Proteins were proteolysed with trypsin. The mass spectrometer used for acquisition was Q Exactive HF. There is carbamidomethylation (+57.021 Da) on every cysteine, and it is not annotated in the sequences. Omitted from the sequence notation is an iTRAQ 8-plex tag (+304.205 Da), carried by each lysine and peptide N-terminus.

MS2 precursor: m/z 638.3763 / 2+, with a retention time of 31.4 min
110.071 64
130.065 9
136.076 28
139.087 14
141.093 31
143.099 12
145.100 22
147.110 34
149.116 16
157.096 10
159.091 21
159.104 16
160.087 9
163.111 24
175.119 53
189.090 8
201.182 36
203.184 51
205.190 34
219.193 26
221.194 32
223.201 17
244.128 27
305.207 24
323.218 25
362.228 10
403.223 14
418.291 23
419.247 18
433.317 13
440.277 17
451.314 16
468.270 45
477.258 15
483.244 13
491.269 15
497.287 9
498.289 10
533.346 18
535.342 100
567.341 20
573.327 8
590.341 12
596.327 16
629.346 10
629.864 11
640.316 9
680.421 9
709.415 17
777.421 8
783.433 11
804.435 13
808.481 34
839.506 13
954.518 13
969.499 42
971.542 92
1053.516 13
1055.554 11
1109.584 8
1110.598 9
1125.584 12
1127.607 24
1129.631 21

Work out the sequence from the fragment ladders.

The 2+ precursor at m/z 638.3763 corresponds to a neutral mass of 1274.738 Da.

Reading the y ions from the C-terminus, with water plus a proton (19.018) as the start:
y1 175.119: +156.101 = R
y ion 483.244: +308.125 = an open gap
y ion 596.327: +113.083 = L/I
y ion 709.415: +113.088 = L/I
y ion 808.481: +99.066 = V
Taking the last y ion from MH+ leaves 467.26 = Y with the terminal +304.21

The b ladder begins at 1.007 (a proton) and is read from the N-terminus:
b1 468.270: +467.263 = Y with the terminal +304.21
b2 567.341: +99.071 = V
b3 680.421: +113.080 = L/I

Putting the steps together: YVLL<308.125>R. This is not a full sequence. Each L may be isoleucine.

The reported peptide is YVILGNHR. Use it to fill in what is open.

GNH accounts for the 308.125 gap (calc. 308.123).
Total: 1274.740 Da calculated, 1274.738 Da from the precursor.

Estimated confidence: strong, 95%
Peak assignments:
110.071	H immonium
136.076	Y immonium
175.119	y1
440.277	a1
468.270	b1
483.244	y4
567.341	b2
596.327	y5
629.864	prec-NH3²⁺
680.421	b3
709.415	y6
808.481	y7